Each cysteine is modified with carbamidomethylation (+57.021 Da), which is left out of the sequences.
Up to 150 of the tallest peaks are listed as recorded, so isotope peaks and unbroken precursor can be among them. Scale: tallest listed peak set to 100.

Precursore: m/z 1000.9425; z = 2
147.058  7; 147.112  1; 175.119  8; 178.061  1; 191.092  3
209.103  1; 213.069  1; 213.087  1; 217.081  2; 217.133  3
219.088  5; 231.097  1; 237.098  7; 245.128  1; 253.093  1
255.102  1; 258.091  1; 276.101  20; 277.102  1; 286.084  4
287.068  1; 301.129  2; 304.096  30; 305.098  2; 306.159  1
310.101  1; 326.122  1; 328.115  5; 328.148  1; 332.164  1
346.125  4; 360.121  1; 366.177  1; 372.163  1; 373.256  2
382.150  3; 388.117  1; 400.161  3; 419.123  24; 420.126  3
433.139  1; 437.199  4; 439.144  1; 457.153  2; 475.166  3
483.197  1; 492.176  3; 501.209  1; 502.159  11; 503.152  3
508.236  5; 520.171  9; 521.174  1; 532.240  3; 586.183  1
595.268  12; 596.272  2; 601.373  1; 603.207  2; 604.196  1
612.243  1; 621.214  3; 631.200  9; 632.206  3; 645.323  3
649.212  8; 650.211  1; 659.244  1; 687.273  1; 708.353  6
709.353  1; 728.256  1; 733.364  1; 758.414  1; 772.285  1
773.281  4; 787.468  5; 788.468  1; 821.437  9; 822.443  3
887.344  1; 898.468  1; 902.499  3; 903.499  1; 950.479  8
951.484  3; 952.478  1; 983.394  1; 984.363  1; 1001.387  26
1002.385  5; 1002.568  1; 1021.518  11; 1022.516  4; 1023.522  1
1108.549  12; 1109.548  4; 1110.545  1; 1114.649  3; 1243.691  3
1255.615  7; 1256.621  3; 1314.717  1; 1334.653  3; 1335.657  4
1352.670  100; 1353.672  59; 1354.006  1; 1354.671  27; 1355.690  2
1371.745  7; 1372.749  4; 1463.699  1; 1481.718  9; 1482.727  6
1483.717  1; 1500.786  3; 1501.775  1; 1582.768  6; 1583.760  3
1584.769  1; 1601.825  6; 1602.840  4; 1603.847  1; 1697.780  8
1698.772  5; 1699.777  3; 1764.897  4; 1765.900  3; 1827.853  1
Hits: {"[+43.0058]-MEDTEPFSAELLSAMMR": "80%"}
Measured neutral mass: 1999.870 Da
Fragment assignments: 175.119 -> y1+ | 306.159 -> y2+ | 437.199 -> y3+ | 508.236 -> y4+ | 595.268 -> y5+ | 708.353 -> y6+ | 821.437 -> y7+ | 950.479 -> y8+ | 1021.518 -> y9+ | 1108.549 -> y10+ | 1255.615 -> y11+ | 1352.670 -> y12+ | 1481.718 -> y13+ | 1582.768 -> y14+ | 1697.780 -> y15+ | 304.096 -> b2+ | 419.123 -> b3+ | 520.171 -> b4+ | 649.212 -> b5+ | 1334.653 -> y12-H2O+ | 1463.699 -> y13-H2O+ | 286.084 -> b2-H2O+ | 502.159 -> b4-H2O+ | 631.200 -> b5-H2O+ | 728.256 -> b6-H2O+ | 147.058 -> a1+ | 276.101 -> a2+ | 492.176 -> a4+ | 621.214 -> a5+ | 213.087 -> int(TE-H2O) | 217.081 -> int(DT) | 217.133 -> int(PF-CO) | 231.097 -> int(TE) | 245.128 -> int(PF) | 328.115 -> int(EDT-H2O) | 328.148 -> int(TEP) | 346.125 -> int(EDT) | 475.166 -> int(EDTE) | 532.240 -> int(PFSAE) | 645.323 -> int(PFSAEL) | 277.102 -> a2+ iso1 | 305.098 -> b2+ iso1 | 420.126 -> b3+ iso1 | 521.174 -> b4+ iso1 | 596.272 -> y5+ iso1 | 632.206 -> b5-H2O+ iso1 | 650.211 -> b5+ iso1 | 709.353 -> y6+ iso1 | 822.443 -> y7+ iso1 | 951.484 -> y8+ iso1 | 1022.516 -> y9+ iso1 | 1023.522 -> y9+ iso2 | 1109.548 -> y10+ iso1 | 1110.545 -> y10+ iso2 | 1256.621 -> y11+ iso1 | 1335.657 -> y12-H2O+ iso1 | 1353.672 -> y12+ iso1 | 1354.671 -> y12+ iso2 | 1482.727 -> y13+ iso1 | 1583.760 -> y14+ iso1 | 1584.769 -> y14+ iso2 | 1698.772 -> y15+ iso1 | 1699.777 -> y15+ iso2

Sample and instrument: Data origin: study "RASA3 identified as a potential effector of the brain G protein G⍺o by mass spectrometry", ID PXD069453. The sample comes from Mus musculus. Sample conditions: material: whole brain lysate immunoprecipitate; treatment: anti-Gαo IP, GDP; dose: 100 µM nucleotide; extract: gel plug in-gel tryptic digest. The protease here was trypsin. The measurements were made on Q Exactive Plus.